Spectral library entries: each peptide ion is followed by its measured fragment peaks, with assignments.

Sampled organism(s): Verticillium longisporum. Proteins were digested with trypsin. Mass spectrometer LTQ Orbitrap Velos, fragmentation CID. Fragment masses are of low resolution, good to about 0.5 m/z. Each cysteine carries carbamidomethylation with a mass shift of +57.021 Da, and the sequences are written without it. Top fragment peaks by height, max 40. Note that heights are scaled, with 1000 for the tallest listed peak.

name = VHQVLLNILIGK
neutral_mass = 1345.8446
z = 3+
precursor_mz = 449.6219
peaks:
    mass_to_charge = 221.1 rel_int = 168
    mass_to_charge = 222.9 rel_int = 170
    mass_to_charge = 226.1 rel_int = 234
    mass_to_charge = 227.3 rel_int = 477
    mass_to_charge = 228.2 rel_int = 211
    mass_to_charge = 237.0 rel_int = 300
    mass_to_charge = 266.6 rel_int = 150
    mass_to_charge = 269.2 rel_int = 209
    mass_to_charge = 274.9 rel_int = 134
    mass_to_charge = 289.2 rel_int = 509 ann = b(5)^2
    mass_to_charge = 317.5 rel_int = 366 ann = y(3)
    mass_to_charge = 331.8 rel_int = 139
    mass_to_charge = 336.3 rel_int = 177
    mass_to_charge = 345.7 rel_int = 717 ann = b(6)^2
    mass_to_charge = 362.4 rel_int = 146
    mass_to_charge = 377.7 rel_int = 138
    mass_to_charge = 386.1 rel_int = 208 ann = y(7)^2
    mass_to_charge = 394.4 rel_int = 177
    mass_to_charge = 402.8 rel_int = 394 ann = b(7)^2
    mass_to_charge = 407.0 rel_int = 178
    mass_to_charge = 421.3 rel_int = 276
    mass_to_charge = 422.5 rel_int = 128
    mass_to_charge = 430.4 rel_int = 385 ann = y(4)
    mass_to_charge = 431.2 rel_int = 777
    mass_to_charge = 432.3 rel_int = 1000
    mass_to_charge = 433.0 rel_int = 358
    mass_to_charge = 435.2 rel_int = 193
    mass_to_charge = 459.5 rel_int = 607 ann = b(8)^2
    mass_to_charge = 464.3 rel_int = 138 ann = b(4)
    mass_to_charge = 483.8 rel_int = 192
    mass_to_charge = 507.6 rel_int = 425
    mass_to_charge = 543.7 rel_int = 147 ann = y(5)
    mass_to_charge = 553.5 rel_int = 163
    mass_to_charge = 577.6 rel_int = 503 ann = b(5)
    mass_to_charge = 588.7 rel_int = 162
    mass_to_charge = 610.3 rel_int = 150
    mass_to_charge = 651.4 rel_int = 304
    mass_to_charge = 657.5 rel_int = 513 ann = y(6)
    mass_to_charge = 741.3 rel_int = 183
    mass_to_charge = 770.7 rel_int = 262 ann = y(7)
END
Confidence: 99%

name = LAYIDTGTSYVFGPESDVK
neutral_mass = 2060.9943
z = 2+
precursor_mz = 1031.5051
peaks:
    mass_to_charge = 576.3 rel_int = 40 ann = b(5)
    mass_to_charge = 674.4 rel_int = 210 ann = y(6)
    mass_to_charge = 731.4 rel_int = 792 ann = y(7)
    mass_to_charge = 817.3 rel_int = 41 ann = b(8)-H2O
    mass_to_charge = 824.5 rel_int = 38
    mass_to_charge = 835.4 rel_int = 43 ann = b(8)
    mass_to_charge = 849.0 rel_int = 77 ann = y(16)-H2O^2
    mass_to_charge = 878.5 rel_int = 1000 ann = y(8)
    mass_to_charge = 904.4 rel_int = 110 ann = b(9)-H2O
    mass_to_charge = 922.4 rel_int = 91 ann = b(9)
    mass_to_charge = 930.4 rel_int = 65
    mass_to_charge = 939.4 rel_int = 127 ann = y(17)^2
    mass_to_charge = 977.5 rel_int = 471 ann = y(9)
    mass_to_charge = 998.5 rel_int = 39
    mass_to_charge = 1012.7 rel_int = 365
    mass_to_charge = 1013.6 rel_int = 239
    mass_to_charge = 1049.4 rel_int = 49
    mass_to_charge = 1067.5 rel_int = 135 ann = b(10)-H2O
    mass_to_charge = 1085.4 rel_int = 149 ann = b(10)
    mass_to_charge = 1140.7 rel_int = 255 ann = y(10)
    mass_to_charge = 1166.3 rel_int = 316
    mass_to_charge = 1184.6 rel_int = 367 ann = b(11)
    mass_to_charge = 1218.5 rel_int = 58
    mass_to_charge = 1219.8 rel_int = 45
    mass_to_charge = 1227.6 rel_int = 150 ann = y(11)
    mass_to_charge = 1313.5 rel_int = 279 ann = b(12)-H2O
    mass_to_charge = 1328.8 rel_int = 101 ann = y(12)
    mass_to_charge = 1330.9 rel_int = 39
    mass_to_charge = 1331.5 rel_int = 428 ann = b(12)
    mass_to_charge = 1367.5 rel_int = 35 ann = y(13)-H2O
    mass_to_charge = 1370.5 rel_int = 35
    mass_to_charge = 1385.8 rel_int = 165 ann = y(13)
    mass_to_charge = 1388.6 rel_int = 91 ann = b(13)
    mass_to_charge = 1486.7 rel_int = 129 ann = y(14)
    mass_to_charge = 1583.6 rel_int = 61 ann = y(15)-H2O
    mass_to_charge = 1601.7 rel_int = 160 ann = y(15)
    mass_to_charge = 1614.6 rel_int = 50
    mass_to_charge = 1714.9 rel_int = 43 ann = y(16)
    mass_to_charge = 1915.3 rel_int = 37
    mass_to_charge = 1916.1 rel_int = 56 ann = b(18)
END
Confidence: 99%

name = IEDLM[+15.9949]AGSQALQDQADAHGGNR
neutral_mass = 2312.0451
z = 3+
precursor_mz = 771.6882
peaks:
    mass_to_charge = 243.1 rel_int = 32 ann = b(2)
    mass_to_charge = 358.1 rel_int = 40 ann = b(3)
    mass_to_charge = 403.4 rel_int = 35
    mass_to_charge = 520.7 rel_int = 27 ann = y(10)^2
    mass_to_charge = 540.2 rel_int = 32 ann = y(5)
    mass_to_charge = 554.3 rel_int = 39
    mass_to_charge = 576.3 rel_int = 33
    mass_to_charge = 611.4 rel_int = 42 ann = y(6)
    mass_to_charge = 618.3 rel_int = 53 ann = b(5)
    mass_to_charge = 625.5 rel_int = 24
    mass_to_charge = 641.7 rel_int = 41
    mass_to_charge = 677.1 rel_int = 67
    mass_to_charge = 689.1 rel_int = 80 ann = b(6)
    mass_to_charge = 726.5 rel_int = 31
    mass_to_charge = 734.7 rel_int = 26
    mass_to_charge = 741.6 rel_int = 72
    mass_to_charge = 744.9 rel_int = 68
    mass_to_charge = 746.3 rel_int = 41 ann = b(7)
    mass_to_charge = 750.7 rel_int = 121
    mass_to_charge = 753.6 rel_int = 55
    mass_to_charge = 754.5 rel_int = 34
    mass_to_charge = 760.2 rel_int = 134
    mass_to_charge = 804.5 rel_int = 45
    mass_to_charge = 813.4 rel_int = 436 ann = y(16)^2
    mass_to_charge = 814.0 rel_int = 97
    mass_to_charge = 839.9 rel_int = 49
    mass_to_charge = 848.9 rel_int = 531 ann = y(17)^2
    mass_to_charge = 849.6 rel_int = 128
    mass_to_charge = 890.6 rel_int = 28
    mass_to_charge = 913.7 rel_int = 28
    mass_to_charge = 922.4 rel_int = 446 ann = y(18)^2
    mass_to_charge = 923.1 rel_int = 86
    mass_to_charge = 925.5 rel_int = 37 ann = y(9)
    mass_to_charge = 979.0 rel_int = 170
    mass_to_charge = 1004.6 rel_int = 28
    mass_to_charge = 1027.7 rel_int = 82
    mass_to_charge = 1036.6 rel_int = 1000
    mass_to_charge = 1037.8 rel_int = 28
    mass_to_charge = 1101.0 rel_int = 51
    mass_to_charge = 1106.1 rel_int = 54
END
Confidence: 99%

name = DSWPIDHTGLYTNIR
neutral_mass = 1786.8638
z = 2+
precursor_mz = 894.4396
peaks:
    mass_to_charge = 326.3 rel_int = 70
    mass_to_charge = 371.3 rel_int = 59 ann = b(3)-H2O
    mass_to_charge = 486.3 rel_int = 43
    mass_to_charge = 528.8 rel_int = 48 ann = y(9)-H2O^2
    mass_to_charge = 586.5 rel_int = 68 ann = y(10)-H2O^2
    mass_to_charge = 595.6 rel_int = 53 ann = y(10)^2
    mass_to_charge = 666.3 rel_int = 122 ann = y(5)
    mass_to_charge = 691.5 rel_int = 262 ann = y(12)-H2O^2
    mass_to_charge = 692.3 rel_int = 146
    mass_to_charge = 700.4 rel_int = 1000 ann = y(12)^2
    mass_to_charge = 701.1 rel_int = 577
    mass_to_charge = 779.8 rel_int = 44
    mass_to_charge = 785.2 rel_int = 71
    mass_to_charge = 793.8 rel_int = 315 ann = y(13)^2
    mass_to_charge = 827.9 rel_int = 165 ann = y(14)-H2O^2
    mass_to_charge = 828.6 rel_int = 75
    mass_to_charge = 836.7 rel_int = 696 ann = y(7) or y(14)^2
    mass_to_charge = 837.6 rel_int = 422
    mass_to_charge = 850.4 rel_int = 58
    mass_to_charge = 851.2 rel_int = 101 ann = b(7)
    mass_to_charge = 872.0 rel_int = 57
    mass_to_charge = 872.9 rel_int = 43
    mass_to_charge = 876.4 rel_int = 228
    mass_to_charge = 877.2 rel_int = 450
    mass_to_charge = 878.0 rel_int = 47
    mass_to_charge = 885.7 rel_int = 711 ann = p-H2O^2
    mass_to_charge = 937.4 rel_int = 165 ann = y(8)
    mass_to_charge = 938.6 rel_int = 81 ann = y(8) M+1
    mass_to_charge = 952.7 rel_int = 76
    mass_to_charge = 1056.4 rel_int = 43 ann = y(9)-H2O
    mass_to_charge = 1074.6 rel_int = 279 ann = y(9)
    mass_to_charge = 1075.7 rel_int = 134 ann = y(9) M+1
    mass_to_charge = 1122.8 rel_int = 77 ann = b(10)
    mass_to_charge = 1189.6 rel_int = 226 ann = y(10)
    mass_to_charge = 1190.7 rel_int = 82 ann = y(10) M+1
    mass_to_charge = 1285.8 rel_int = 60
    mass_to_charge = 1302.7 rel_int = 61 ann = y(11)
    mass_to_charge = 1382.3 rel_int = 44
    mass_to_charge = 1399.8 rel_int = 203 ann = y(12)
    mass_to_charge = 1400.9 rel_int = 78 ann = y(12) M+1
END
Confidence: 99%